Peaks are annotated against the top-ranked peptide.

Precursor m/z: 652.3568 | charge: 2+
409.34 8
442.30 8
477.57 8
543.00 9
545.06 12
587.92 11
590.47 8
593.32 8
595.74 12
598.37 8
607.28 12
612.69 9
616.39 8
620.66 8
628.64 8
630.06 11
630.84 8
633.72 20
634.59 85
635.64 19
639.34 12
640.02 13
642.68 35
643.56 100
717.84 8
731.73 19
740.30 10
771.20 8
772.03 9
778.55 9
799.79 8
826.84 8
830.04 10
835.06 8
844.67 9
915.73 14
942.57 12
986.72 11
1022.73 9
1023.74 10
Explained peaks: precursor-H2O++ (643.56) | y8 (731.73) | y10 (915.73) | b10 (942.57) | y11 (986.72) | y9 (844.67) | b5-H2O (442.30) | y9-H2O (826.84)
Sequence: SMVAALNAALASGK
Match confidence: 90%
PTMs: none | Intensity explained: 30% | Bond coverage: 5 of 13 | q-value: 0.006 | Protein match: Uncharacterized protein (SELMODRAFT_442125, D8RQY1) | Residues: 340-353 | Organism: Selaginella moellendorffii | Residues whose order the peaks leave open: S1-V3, N7-L10, A11-K14

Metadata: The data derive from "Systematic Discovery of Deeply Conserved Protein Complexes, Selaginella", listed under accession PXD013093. Species sampled: Selaginella moellendorffii. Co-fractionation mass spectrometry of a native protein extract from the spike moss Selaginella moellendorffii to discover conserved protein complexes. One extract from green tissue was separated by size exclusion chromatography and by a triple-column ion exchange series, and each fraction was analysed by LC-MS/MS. Sample conditions: run type: fraction series; material: green tissue; extract: native protein extract, size exclusion chromatography; fraction: SEC fraction 33. Proteolytic enzyme: trypsin. Spectrometer: Orbitrap Fusion Lumos. Low-resolution MS/MS; allow 0.5 m/z on fragment masses.